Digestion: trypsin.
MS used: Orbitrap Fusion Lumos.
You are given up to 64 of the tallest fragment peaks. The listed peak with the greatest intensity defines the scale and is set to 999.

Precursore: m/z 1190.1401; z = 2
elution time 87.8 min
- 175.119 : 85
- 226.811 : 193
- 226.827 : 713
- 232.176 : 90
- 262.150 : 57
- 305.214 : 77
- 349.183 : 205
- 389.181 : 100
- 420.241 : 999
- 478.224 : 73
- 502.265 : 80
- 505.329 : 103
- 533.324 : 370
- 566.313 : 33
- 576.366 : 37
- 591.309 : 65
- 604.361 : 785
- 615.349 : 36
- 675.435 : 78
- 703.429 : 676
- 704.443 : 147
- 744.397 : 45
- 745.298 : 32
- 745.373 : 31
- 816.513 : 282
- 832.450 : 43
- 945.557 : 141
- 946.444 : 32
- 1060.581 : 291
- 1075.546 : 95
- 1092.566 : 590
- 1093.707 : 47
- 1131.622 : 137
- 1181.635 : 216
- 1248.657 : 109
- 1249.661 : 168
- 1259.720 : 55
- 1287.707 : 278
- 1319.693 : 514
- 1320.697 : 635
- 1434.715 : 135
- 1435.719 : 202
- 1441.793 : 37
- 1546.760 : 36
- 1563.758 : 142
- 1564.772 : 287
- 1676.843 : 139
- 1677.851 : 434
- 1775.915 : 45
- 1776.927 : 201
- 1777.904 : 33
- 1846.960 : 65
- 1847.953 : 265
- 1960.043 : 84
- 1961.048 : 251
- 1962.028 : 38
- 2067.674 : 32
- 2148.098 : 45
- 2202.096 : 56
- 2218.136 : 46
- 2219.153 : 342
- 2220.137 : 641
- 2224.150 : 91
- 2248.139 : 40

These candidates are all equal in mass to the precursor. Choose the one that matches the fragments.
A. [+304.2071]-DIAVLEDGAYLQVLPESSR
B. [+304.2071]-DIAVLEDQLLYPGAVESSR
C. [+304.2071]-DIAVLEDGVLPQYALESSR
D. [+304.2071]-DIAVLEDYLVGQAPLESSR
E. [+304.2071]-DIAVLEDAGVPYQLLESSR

Best fit: E
The counts of b and y ions that match are 18 for A, 18 for B, 19 for C, 19 for D and 24 for E.

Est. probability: 0.99
What each peak is:
* 175.119 = y1
* 262.150 = y2
* 349.183 = y3
* 478.224 = y4
* 591.309 = y5
* 832.450 = y7
* 1092.566 = y9
* 1248.657 = y11
* 1319.693 = y12
* 1434.715 = y13
* 1563.758 = y14
* 1676.843 = y15
* 1775.915 = y16
* 1846.960 = y17
* 1960.043 = y18
* 420.241 = b1
* 533.324 = b2
* 604.361 = b3
* 703.429 = b4
* 816.513 = b5
* 945.557 = b6
* 1060.581 = b7
* 1131.622 = b8
* 1287.707 = b10
* 1075.546 = y9-NH3
* 505.329 = a2
* 576.366 = a3
* 675.435 = a4
* 1259.720 = a10
* 1181.635 = precursor-NH3++
* 389.181 = internal-PYQ
* 502.265 = internal-PYQL
* 615.349 = internal-PYQLL
* 305.214 = intact tag
* 1249.661 = y11 iso1
* 1320.697 = y12 iso1
* 1435.719 = y13 iso1